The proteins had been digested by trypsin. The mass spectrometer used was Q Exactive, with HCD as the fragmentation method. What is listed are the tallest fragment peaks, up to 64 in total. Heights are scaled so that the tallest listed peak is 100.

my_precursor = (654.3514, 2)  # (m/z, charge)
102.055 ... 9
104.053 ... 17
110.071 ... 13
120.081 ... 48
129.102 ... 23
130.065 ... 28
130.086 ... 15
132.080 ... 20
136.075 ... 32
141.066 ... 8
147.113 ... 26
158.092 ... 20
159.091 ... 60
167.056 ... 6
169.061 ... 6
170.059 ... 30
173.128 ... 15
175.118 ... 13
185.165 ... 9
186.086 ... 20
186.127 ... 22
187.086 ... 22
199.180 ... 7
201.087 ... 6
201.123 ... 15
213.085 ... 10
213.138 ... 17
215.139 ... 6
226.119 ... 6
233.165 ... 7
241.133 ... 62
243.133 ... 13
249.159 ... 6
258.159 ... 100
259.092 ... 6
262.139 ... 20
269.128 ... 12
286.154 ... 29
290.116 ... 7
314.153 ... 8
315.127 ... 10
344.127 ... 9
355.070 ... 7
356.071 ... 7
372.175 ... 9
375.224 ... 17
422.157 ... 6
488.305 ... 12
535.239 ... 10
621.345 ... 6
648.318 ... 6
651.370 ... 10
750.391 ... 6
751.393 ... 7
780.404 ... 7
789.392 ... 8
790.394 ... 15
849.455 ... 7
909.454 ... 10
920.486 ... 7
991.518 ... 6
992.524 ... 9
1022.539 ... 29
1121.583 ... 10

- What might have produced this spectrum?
  WVLEEYLLDK [99%]

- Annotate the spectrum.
  102.055 [imm E] | 129.102 [y1-H2O] | 130.086 [y1-NH3] | 136.075 [imm Y] | 147.113 [y1] | 159.091 [imm W] | 258.159 [a2] | 262.139 [y2] | 286.154 [b2] | 372.175 [internal-LEE] | 375.224 [y3] | 422.157 [internal-EEY] | 488.305 [y4] | 535.239 [internal-LEEY] | 651.370 [y5] | 909.454 [y7] | 1022.539 [y8]

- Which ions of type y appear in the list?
  y1, y2, y3, y4, y5, y7 and y8.

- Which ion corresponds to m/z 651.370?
  The signal at m/z 651.370 is annotated y5: the last 5 residues (YLLDK), charge 1+.

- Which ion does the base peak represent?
  That's a2 at m/z 258.159, in other words the first 2 residues (WV), charge 1+, minus CO.

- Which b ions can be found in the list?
  b2.